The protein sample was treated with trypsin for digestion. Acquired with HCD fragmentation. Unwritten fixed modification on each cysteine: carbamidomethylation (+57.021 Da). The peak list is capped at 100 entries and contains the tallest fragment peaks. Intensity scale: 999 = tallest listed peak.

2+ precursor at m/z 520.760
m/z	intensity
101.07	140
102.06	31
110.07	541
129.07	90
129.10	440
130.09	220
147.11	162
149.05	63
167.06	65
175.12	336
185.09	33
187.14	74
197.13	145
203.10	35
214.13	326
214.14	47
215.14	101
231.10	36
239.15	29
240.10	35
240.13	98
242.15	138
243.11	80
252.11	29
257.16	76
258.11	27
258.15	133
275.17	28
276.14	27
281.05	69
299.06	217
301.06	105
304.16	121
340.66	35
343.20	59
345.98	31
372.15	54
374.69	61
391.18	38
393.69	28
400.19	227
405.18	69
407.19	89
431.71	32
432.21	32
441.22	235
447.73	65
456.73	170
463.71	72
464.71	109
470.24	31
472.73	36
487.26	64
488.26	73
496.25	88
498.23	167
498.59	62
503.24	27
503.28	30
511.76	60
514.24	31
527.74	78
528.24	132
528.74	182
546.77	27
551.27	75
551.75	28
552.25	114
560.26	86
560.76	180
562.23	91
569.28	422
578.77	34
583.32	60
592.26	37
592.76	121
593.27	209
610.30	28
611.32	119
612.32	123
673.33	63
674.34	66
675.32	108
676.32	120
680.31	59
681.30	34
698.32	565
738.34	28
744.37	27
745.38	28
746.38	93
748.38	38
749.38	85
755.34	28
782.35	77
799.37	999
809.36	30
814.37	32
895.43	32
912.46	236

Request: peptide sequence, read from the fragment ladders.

With m/z 520.760 and charge 2+, the precursor has a neutral mass of 1039.505 Da.

y series read C-terminus first; origin at water plus a proton (19.018):
y1 175.12: +156.10 = R
y2 304.16: +129.04 = E
y3 441.22: +137.06 = H
y4 569.28: +128.06 = Q
y5 698.32: +129.04 = E
y6 799.37: +101.05 = T
y7 912.46: +113.09 = L/I
What remains between the final y ion and the whole peptide (MH+)? 128.05 = a gap consistent with Q, or A + G

b series, read from the N-terminus, beginning at a proton (1.007):
b 129.07: +128.06 = a gap consistent with Q, or A + G
b 242.15: +113.08 = L/I
b 343.20: +101.05 = T

So far the sequence reads {128.06}LTEQHER, with masses in place of the unread parts. Each L may be isoleucine.

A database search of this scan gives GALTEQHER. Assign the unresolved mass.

The gap of 128.06 is GA, calculated 128.059.
The peptide's calculated mass is 1039.505 Da.

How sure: 0.99
Peak identities:
* 799.37 = y6
* 698.32 = y5
* 110.07 = imm. H
* 569.28 = y4
* 175.12 = y1
* 912.46 = y7
* 441.22 = y3
* 400.19 = y6^2
* 456.73 = y7^2
* 197.13 = int. LT-18
* 101.07 = a2
* 242.15 = b3
* 304.16 = y2
* 552.25 = y4-17
* 215.14 = int. LT
* 129.07 = b2
* 782.35 = y6-17
* 551.27 = y4-18
* 187.14 = int. LT-28
* 447.73 = y7-18^2
* 511.76 = precursor-18^2
* 680.31 = y5-18
* 343.20 = b4
* 391.18 = y6-18^2
* 231.10 = int. TE
* 240.10 = int. EQ-18
* 340.66 = y5-18^2
* 203.10 = int. TE-28
* 895.43 = y7-17
* 102.06 = imm. E
* 276.14 = y4-18^2
* 258.11 = int. EQ